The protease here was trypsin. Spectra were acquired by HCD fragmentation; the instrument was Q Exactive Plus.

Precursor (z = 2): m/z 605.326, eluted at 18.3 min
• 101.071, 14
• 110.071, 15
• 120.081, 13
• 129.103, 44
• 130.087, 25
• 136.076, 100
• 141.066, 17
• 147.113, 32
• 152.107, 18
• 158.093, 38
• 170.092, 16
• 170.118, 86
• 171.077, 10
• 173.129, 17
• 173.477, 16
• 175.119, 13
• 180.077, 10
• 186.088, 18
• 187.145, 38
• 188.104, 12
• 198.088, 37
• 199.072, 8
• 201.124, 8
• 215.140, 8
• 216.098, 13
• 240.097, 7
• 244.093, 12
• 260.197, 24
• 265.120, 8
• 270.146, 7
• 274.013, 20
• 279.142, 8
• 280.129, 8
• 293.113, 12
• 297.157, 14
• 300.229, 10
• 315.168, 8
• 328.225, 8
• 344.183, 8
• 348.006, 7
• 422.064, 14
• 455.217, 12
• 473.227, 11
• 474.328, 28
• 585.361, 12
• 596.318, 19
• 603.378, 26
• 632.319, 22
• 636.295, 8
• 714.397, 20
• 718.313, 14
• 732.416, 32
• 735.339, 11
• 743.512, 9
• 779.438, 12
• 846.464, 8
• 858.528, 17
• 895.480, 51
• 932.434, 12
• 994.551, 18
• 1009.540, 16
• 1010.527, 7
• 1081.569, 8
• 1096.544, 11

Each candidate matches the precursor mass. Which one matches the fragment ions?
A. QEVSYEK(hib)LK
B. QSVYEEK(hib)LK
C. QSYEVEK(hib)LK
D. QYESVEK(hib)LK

Select B (QSVYEEK(hib)LK). Matched b and y ions per candidate: 5 for A, 10 for B, 7 for C and 5 for D.

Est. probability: 0.90
Identified fragments:
a1	101.07
y1-H2O	129.10
y1-NH3	130.09
immonium Y	136.08
y1	147.11
a2	188.10
b2-H2O	198.09
b2-NH3	199.07
b2	216.10
y2	260.20
internal YE-CO	265.12
internal YE	293.11
b3-H2O	297.16
internal K(hib)L-CO	300.23
b3	315.17
internal K(hib)L	328.23
internal EK(hib)	344.18
internal EEK(hib)-H2O	455.22
internal EEK(hib)	473.23
y3	474.33
y4-H2O	585.36
precursor-H2O(2+)	596.32
y4	603.38
y5-H2O	714.40
b6-H2O	718.31
y5	732.42
y6	895.48
b7-H2O	932.43
y7	994.55
y8	1081.57